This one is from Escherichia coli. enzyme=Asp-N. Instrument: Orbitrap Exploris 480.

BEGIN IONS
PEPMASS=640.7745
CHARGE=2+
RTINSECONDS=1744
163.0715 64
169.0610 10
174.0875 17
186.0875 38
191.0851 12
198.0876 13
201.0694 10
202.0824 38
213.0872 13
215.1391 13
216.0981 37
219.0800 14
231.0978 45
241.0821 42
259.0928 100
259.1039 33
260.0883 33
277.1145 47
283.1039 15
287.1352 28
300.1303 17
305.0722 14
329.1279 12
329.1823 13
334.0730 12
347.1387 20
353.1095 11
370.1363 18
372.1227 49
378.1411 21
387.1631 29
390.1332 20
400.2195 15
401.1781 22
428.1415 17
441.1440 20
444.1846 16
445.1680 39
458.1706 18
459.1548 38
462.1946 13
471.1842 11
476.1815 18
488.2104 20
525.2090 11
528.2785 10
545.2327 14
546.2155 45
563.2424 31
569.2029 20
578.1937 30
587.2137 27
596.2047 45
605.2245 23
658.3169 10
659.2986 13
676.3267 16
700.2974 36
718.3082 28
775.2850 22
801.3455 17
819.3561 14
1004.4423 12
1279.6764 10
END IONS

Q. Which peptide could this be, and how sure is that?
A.
1. EEMSQLTGQNSG	99%

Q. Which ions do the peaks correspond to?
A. 163.0715 -> y2; 277.1145 -> y3; 462.1946 -> y5; 563.2424 -> y6; 676.3267 -> y7; 259.0928 -> b2; 390.1332 -> b3; 605.2245 -> b5; 718.3082 -> b6; 819.3561 -> b7; 1004.4423 -> b9; 259.1039 -> y3-H2O; 260.0883 -> y3-NH3; 387.1631 -> y4-H2O; 444.1846 -> y5-H2O; 445.1680 -> y5-NH3; 545.2327 -> y6-H2O; 546.2155 -> y6-NH3; 658.3169 -> y7-H2O; 659.2986 -> y7-NH3; 241.0821 -> b2-H2O; 372.1227 -> b3-H2O; 459.1548 -> b4-H2O; 587.2137 -> b5-H2O; 700.2974 -> b6-H2O; 801.3455 -> b7-H2O; 231.0978 -> a2; 174.0875 -> int(NS-CO); 186.0875 -> int(GQ); 191.0851 -> int(MS-CO); 198.0876 -> int(SQ-H2O); 201.0694 -> int(MS-H2O); 202.0824 -> int(NS); 215.1391 -> int(LT); 216.0981 -> int(SQ); 219.0800 -> int(MS); 287.1352 -> int(TGQ); 300.1303 -> int(GQN); 329.1279 -> int(MSQ-H2O); 329.1823 -> int(SQL); 347.1387 -> int(MSQ); 400.2195 -> int(QLTG); 401.1781 -> int(TGQN); 476.1815 -> int(EMSQ)

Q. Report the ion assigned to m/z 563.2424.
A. m/z 563.2424 is identified as y6, representing the last 6 residues (TGQNSG), charge 1+.

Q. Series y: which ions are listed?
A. y2, y3, y5, y6 and y7.

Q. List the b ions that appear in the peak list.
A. b2, b3, b5, b6, b7 and b9.